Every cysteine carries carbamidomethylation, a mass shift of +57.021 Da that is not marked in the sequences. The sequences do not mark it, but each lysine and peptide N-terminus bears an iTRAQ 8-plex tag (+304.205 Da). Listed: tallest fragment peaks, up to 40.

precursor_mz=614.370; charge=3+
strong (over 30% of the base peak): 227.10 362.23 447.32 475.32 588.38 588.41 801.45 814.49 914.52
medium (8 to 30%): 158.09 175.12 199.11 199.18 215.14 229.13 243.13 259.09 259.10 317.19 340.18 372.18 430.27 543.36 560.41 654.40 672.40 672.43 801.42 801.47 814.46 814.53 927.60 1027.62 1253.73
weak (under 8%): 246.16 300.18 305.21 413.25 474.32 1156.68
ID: GILPEILEELLAAR
P(correct): 0.99
Lower-ranked matches: n/a
Formula: C77[13C]7H145N20[15N]O24; Explained intensity: 74%; Order not shown by the fragments: P4-E5
Assigned peaks: y1 (175.12) | y2-NH3 (229.13) | y2 (246.16) | whole tag (305.21) | y3 (317.19) | int. LPE (340.18) | b1 (362.23) | int. LEE (372.18) | y4-NH3 (413.25) | y4 (430.27) | a2 (447.32) | b2 (475.32) | y5 (543.36) | a3 (560.41) | b3 (588.41) | y6-H2O (654.40) | y6 (672.40) | y7 (801.45) | b5 (814.49) | y8 (914.52) | b6 (927.60) | y9 (1027.62) | y11 (1253.73)

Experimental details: The biological source of the sample is Arachis hypogaea. Sample conditions: run type: fraction series; material: shell; extract: high-pH reversed-phase peptide fraction; itraq channels: mixed treatment conditions. Proteins were digested with trypsin. The data come from TripleTOF 5600.